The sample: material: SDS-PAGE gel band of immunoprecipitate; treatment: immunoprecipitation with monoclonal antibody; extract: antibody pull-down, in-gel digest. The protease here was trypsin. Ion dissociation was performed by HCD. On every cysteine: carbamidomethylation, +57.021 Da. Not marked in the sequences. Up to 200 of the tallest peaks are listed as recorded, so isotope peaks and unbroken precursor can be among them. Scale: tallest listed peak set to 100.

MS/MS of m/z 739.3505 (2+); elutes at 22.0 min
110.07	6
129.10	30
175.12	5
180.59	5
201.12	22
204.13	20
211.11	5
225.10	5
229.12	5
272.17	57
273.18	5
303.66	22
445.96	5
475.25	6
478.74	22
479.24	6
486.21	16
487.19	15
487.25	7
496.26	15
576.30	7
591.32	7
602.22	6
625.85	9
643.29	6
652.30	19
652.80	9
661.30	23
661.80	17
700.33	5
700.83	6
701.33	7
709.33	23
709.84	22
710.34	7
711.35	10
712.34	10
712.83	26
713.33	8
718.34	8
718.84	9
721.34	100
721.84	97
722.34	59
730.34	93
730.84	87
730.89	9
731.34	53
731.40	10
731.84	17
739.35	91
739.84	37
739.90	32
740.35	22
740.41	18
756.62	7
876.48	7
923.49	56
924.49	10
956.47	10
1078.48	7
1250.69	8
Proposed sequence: HSFDDRYREPR (99%)
Mods: none; Molecular formula: C63H92N22O20; Theoretical neutral mass: 1476.6858 Da; Precursor error: +0.4 ppm; Explained intensity: 26%; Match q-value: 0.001; Source protein: Dedicator of cytokinesis protein 10 (DOCK10, Q96BY6); Residues: 1186-1196; Species: Homo sapiens; Stretches of unproven order: H1-S2, F3-D4, R6-E9
What each peak is: 175.12 (y1+ +R), 272.17 (y2+ +P), 876.48 (y6+), 496.26 (y7++ +D), 225.10 (b2+ +HS), 487.19 (b4+ +FD), 602.22 (b5+ +D), 652.30 (b10++), 487.25 (y7-H2O++), 643.29 (b10-H2O++), 730.34 (precursor-H2O++), 739.35 (precursor++), 110.07 (imm. H), 273.18 (y2+ iso1), 652.80 (b10++ iso1)